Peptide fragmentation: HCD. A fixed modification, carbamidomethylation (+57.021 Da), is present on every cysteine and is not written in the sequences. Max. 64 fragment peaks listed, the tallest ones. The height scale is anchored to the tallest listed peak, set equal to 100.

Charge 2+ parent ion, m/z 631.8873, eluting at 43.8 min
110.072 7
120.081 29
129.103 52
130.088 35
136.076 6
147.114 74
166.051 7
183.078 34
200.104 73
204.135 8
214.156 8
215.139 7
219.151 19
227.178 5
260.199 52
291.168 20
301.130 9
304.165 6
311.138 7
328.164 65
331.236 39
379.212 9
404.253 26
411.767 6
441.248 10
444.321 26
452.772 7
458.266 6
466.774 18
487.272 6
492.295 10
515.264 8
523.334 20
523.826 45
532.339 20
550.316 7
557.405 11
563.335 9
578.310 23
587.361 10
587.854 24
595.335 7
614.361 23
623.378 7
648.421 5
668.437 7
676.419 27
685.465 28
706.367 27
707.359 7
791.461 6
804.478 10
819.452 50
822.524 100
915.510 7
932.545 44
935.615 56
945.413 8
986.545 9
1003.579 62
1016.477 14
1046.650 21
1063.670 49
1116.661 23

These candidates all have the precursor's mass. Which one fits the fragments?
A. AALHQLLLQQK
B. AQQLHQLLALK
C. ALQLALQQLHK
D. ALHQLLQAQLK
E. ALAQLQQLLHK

B, peptide AQQLHQLLALK. The b and y ions that match come to 2 for A, 21 for B, 2 for C, 8 for D and 2 for E.

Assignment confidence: 99%
Assignments:
147.114: y(1)
260.199: y(2)
331.236: y(3)
444.321: y(4)
557.405: y(5)
685.465: y(6)
822.524: y(7)
411.767: y(7) 2+
935.615: y(8)
1063.670: y(9)
532.339: y(9) 2+
200.104: b(2)
328.164: b(3)
441.248: b(4)
578.310: b(5)
706.367: b(6)
819.452: b(7)
932.545: b(8)
466.774: b(8) 2+
1003.579: b(9)
1116.661: b(10)
129.103: y(1)-H2O
130.088: y(1)-NH3
668.437: y(6)-NH3
1046.650: y(9)-NH3
523.826: y(9)-NH3 2+
587.854: y(10)-NH3 2+
183.078: b(2)-NH3
311.138: b(3)-NH3
915.510: b(8)-NH3
986.545: b(9)-NH3
550.316: b(10)-NH3 2+
791.461: a(7)
623.378: precursor-NH3 2+
227.178: internal-LL
379.212: internal-QLH
492.295: internal-LHQL
110.072: imm. H